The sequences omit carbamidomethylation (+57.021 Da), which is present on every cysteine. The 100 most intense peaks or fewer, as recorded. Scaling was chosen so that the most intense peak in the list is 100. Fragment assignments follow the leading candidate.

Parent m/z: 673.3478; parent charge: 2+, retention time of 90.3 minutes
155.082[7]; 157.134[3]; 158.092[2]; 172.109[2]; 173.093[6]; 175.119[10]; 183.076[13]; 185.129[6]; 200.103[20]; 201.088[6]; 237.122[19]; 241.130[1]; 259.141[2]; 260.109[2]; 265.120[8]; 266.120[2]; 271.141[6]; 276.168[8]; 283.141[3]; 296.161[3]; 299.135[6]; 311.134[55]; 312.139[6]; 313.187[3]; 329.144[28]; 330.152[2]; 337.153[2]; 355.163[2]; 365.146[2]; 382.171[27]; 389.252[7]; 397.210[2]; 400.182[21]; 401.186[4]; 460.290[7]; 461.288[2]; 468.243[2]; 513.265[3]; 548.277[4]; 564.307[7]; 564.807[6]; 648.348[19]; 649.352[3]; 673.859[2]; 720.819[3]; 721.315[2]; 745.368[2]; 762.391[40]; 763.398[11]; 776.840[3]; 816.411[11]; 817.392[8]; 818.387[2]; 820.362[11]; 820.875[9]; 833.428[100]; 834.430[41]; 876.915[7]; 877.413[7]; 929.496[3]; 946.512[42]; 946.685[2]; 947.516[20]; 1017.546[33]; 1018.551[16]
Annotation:
- y1 +R, 175.119
- y2 +T, 276.168
- y3 +L, 389.252
- y4 +A, 460.290
- y6 +GM, 648.348
- y7 +N, 762.391
- y8 +A, 833.428
- y9 +I, 946.512
- y10 +A, 1017.546
- b2 +EA, 201.088
- b3 +Q, 329.144
- b4 +A, 400.182
- b5 +I, 513.265
- y1-NH3, 158.092
- y2-NH3, 259.141
- y7-NH3, 745.368
- y11-H2O(2+), 564.307
- b2-H2O, 183.076
- b3-H2O, 311.134
- b4-H2O, 382.171
- a2, 173.093
- AI-CO internal, 157.134
- AQ-CO internal, 172.109
- AI internal, 185.129
- AQ internal, 200.103
- AQA internal, 271.141
- QAI internal, 313.187
- b3-H2O iso1, 312.139
- b4 iso1, 401.186
- y11-H2O(2+) iso1, 564.807
- y6 iso1, 649.352
- y7 iso1, 763.398
- y8 iso1, 834.430
- y9 iso1, 947.516
- y10 iso1, 1018.551
Suggested sequence: EAQAIANGMALTR
ID confidence: 99%
Modifications: none
Elemental formula: C55H96N18O19S
Theoretical neutral mass: 1344.6820 Da
Intensity explained: 81%
Bond coverage: 10 of 12
From protein: Cytosol aminopeptidase (pepA, O68822)
Species: Pseudomonas aeruginosa
Precursor neutral mass: 1344.681 Da
Order taken from the database: E1-A2, G8-M9

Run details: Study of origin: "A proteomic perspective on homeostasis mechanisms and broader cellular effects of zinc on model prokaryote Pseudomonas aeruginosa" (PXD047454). This sample is of Pseudomonas aeruginosa PAO1 origin. Sample conditions: material: cells; medium: M9 minimal medium; time: 16 h (mid-log phase). Cleaved with trypsin. The instrument was Q Exactive.